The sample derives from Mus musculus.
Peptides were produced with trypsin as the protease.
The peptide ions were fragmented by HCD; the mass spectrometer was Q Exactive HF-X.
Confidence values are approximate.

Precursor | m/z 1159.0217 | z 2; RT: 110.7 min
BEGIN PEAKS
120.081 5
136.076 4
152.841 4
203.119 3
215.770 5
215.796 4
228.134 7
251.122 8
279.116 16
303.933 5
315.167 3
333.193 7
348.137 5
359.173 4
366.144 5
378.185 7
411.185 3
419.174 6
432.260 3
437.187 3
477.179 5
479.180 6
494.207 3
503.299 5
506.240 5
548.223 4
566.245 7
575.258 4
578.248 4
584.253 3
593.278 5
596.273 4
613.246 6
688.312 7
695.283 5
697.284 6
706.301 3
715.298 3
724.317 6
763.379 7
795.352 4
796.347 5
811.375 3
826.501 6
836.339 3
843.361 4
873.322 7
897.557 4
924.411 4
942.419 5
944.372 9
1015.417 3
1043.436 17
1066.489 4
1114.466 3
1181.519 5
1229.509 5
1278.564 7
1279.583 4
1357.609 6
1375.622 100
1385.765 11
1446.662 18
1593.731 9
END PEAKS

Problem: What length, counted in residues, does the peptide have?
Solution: A total of 20 residues.

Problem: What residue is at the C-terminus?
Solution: Lysine, K.

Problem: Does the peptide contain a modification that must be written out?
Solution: Modifications to report: none.

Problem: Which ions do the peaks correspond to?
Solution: y2 +WK = 333.193, y3 +V = 432.260, y4 +A = 503.299, y6 +ME = 763.379, y9 +TSD = 1066.489, y10 +D = 1181.519, y11 +P = 1278.564, y12 +P = 1375.622, y12^2 = 688.312, y13 +A = 1446.662, y14 +F = 1593.731, b2 +FM = 279.116, b3 +V = 378.185, b4 +Q = 506.240, b5 +S = 593.278, b6 +M = 724.317, b8 +FA = 942.419, y12-18 = 1357.609, b5-18 = 575.258, b6-18 = 706.301, b8-18 = 924.411, a2 = 251.122, internal VQ = 228.134, internal VQS = 315.167, internal MVQ = 359.173, internal PPDT = 411.185, internal SMFA = 437.187, internal QSMF = 494.207, internal PPDTSD = 613.246, imm(F) = 120.081

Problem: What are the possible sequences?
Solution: FMVQSMFAPPDTSDMEAVWK
Confidence: confident, 99%
Could also be: none close